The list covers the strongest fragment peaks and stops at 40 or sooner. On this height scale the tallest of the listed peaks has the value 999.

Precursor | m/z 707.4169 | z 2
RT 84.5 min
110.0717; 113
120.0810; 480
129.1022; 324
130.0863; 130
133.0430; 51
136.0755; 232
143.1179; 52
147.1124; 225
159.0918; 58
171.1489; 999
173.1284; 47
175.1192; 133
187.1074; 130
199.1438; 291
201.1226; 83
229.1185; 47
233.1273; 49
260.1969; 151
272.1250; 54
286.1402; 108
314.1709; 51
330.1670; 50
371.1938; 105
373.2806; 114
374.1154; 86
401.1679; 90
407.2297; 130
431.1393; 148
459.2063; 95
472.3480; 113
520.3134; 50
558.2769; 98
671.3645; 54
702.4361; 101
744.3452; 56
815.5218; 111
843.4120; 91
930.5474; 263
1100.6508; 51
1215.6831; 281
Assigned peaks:
147.1124: y1
260.1969: y2
373.2806: y3
472.3480: y4
702.4361: y6
815.5218: y7
930.5474: y8
1100.6508: y10
1215.6831: y11
199.1438: b2
314.1709: b3
371.1938: b4
129.1022: y1-H2O
130.0863: y1-NH3
171.1489: a2
201.1226: internal ID-CO
229.1185: internal ID
272.1250: internal VDG
286.1402: internal DGI
330.1670: internal DLT
401.1679: internal DGID
459.2063: internal DLTE
Sequence: VVDGIDLTEVLLK (high, 99%)
Modified residues: none
Elemental formula: C64H112N14O21
Share of listed intensity explained: 65%
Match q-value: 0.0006
Taxon: Dreissena polymorpha
Precursor neutral mass: 1412.819 Da
Order not shown by the fragments: T8-E9

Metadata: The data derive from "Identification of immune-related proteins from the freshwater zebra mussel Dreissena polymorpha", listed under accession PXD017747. Taxonomy: Dreissena polymorpha. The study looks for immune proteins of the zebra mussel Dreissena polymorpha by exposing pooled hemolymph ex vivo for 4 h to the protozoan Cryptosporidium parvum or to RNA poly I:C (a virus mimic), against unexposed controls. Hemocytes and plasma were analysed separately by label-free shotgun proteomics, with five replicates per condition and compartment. Digestion was done with trypsin. Instrument: Q Exactive HF.